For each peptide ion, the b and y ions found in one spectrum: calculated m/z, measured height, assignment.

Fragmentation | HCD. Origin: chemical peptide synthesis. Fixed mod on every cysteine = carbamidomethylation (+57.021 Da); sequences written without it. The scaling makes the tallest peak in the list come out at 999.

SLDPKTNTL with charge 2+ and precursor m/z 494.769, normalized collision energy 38
132.102	250	y1
201.123	779	b2
233.150	170	y2
316.150	200	b3
337.198	30	y6++
347.193	20	y3
413.203	50	b4
448.240	50	y4
541.298	30	b5
576.335	200	y5
642.346	40	b6
673.388	999	y6
756.389	70	b7
788.415	90	y7
857.436	20	b8

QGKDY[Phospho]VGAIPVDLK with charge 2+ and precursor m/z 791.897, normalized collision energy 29
147.113	100	y1
260.197	320	y2
375.224	140	y3
429.209	20	b4
474.292	20	y4
571.345	999	y5
662.303	20	b12++
672.239	10	b5
684.429	100	y6
699.357	80	y12++
727.868	30	y13++
755.466	30	y7
771.307	20	b6
812.488	200	y8
899.366	20	b8
911.556	80	y9
1012.450	70	b9
1154.586	40	y10
1269.613	60	y11

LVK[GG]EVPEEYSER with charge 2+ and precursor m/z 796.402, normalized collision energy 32
175.119	50	y1
213.160	50	b2
391.194	30	y3
455.201	30	y7++
455.298	80	b3
554.257	70	y4
584.340	40	b4
683.299	50	y5
683.409	40	b5
690.326	50	y10++
739.860	20	y11++
812.342	30	y6
909.395	999	y7
1008.463	250	y8
1137.506	360	y9
1379.644	100	y10

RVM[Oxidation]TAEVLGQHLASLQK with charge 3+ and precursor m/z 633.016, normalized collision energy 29
147.113	357	y1
275.171	143	y2
352.673	71	b6++
398.737	428	y7++
402.208	143	b7++
458.750	71	b8++
475.287	143	y4
491.277	214	y9++
546.325	428	y5
547.819	214	y10++
575.297	71	b5
597.354	143	y11++
619.819	714	b11++
659.409	428	y6
676.361	500	b12++
704.340	571	b6
711.880	571	b13++
755.396	642	b14++
796.468	428	y7
803.408	999	b7
811.938	214	b15++
875.967	357	b16++
916.492	214	b8
973.514	143	b9
981.548	357	y9
1094.632	143	y10
1101.572	428	b10

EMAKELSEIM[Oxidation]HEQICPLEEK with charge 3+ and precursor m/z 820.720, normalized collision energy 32
147.113	565	y1
261.090	592	b2
276.155	880	y2
332.127	210	b3
405.198	408	y3
460.222	197	b4
589.265	355	b5
615.335	999	y5
641.808	473	y10++
658.305	250	b11++
702.349	250	b6
715.326	171	y11++
722.826	223	b12++
771.868	184	y12++
775.365	920	y6
786.855	289	b13++
789.381	210	b7
836.389	92	y13++
843.397	223	b14++
879.906	486	y14++
888.450	421	y7
918.424	210	b8
923.413	223	b15++
936.448	486	y15++
1000.969	500	y16++
1016.508	513	y8
1065.016	237	y17++
1100.535	486	y18++
1145.551	552	y9
1157.524	92	b19++
1178.543	131	b10
1282.610	342	y10

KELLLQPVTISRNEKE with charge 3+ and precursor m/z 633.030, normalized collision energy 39
148.060	195	y1
258.145	299	b2
276.155	161	y2
363.231	46	b6++
371.229	367	b3
381.691	23	y6++
405.198	23	y3
411.758	23	b7++
484.313	758	b4
488.757	46	y8++
519.241	57	y4
538.291	23	y9++
586.817	115	y10++
597.397	574	b5
675.342	69	y5
725.456	482	b6
762.374	402	y6
875.458	333	y7
976.506	999	y8
1075.574	207	y9
1172.627	769	y10
1300.686	34	y11
1413.770	11	y12

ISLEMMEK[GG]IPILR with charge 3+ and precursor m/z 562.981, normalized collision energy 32
175.119	80	y1
201.123	160	b2
249.674	120	y4++
288.203	60	y2
401.287	50	y3
427.285	20	y6++
443.250	30	b4
498.340	999	y4
557.326	30	y8++
611.424	170	y5
622.846	40	y9++
687.368	30	y10++
705.331	20	b6
743.910	20	y11++
787.426	40	y12++
834.374	20	b7
853.562	90	y6
982.604	130	y7
1076.511	80	b8
1113.645	120	y8
1244.685	40	y9
1373.728	20	y10

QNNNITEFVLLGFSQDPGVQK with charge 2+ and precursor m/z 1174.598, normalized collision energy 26
275.171	81	y2
471.195	108	b4
528.314	999	y5
584.279	108	b5
643.341	81	y6
858.432	243	y8
1060.506	135	b9
1062.521	972	y10
1175.605	567	y11
1286.674	108	b11
1288.690	567	y12
1387.758	297	y13
1534.826	108	y14
1663.869	108	y15
1764.917	243	y16

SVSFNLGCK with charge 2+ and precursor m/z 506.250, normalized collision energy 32
147.113	60	y1
187.108	320	b2
274.140	40	b3
307.143	100	y2
364.165	230	y3
477.249	130	y4
591.292	210	y5
738.360	130	y6
825.392	999	y7

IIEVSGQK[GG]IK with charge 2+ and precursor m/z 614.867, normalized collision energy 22
147.113	90	y1
227.175	480	b2
260.197	30	y2
356.218	400	b3
387.727	20	y6++
437.261	20	y7++
455.286	160	b4
501.783	340	y8++
542.318	80	b5
558.325	200	y9++
630.393	40	y4
687.415	300	y5
727.398	20	b7
774.447	679	y6
873.515	440	y7
969.536	40	b8
1002.558	999	y8
1082.620	100	b9
1115.642	40	y9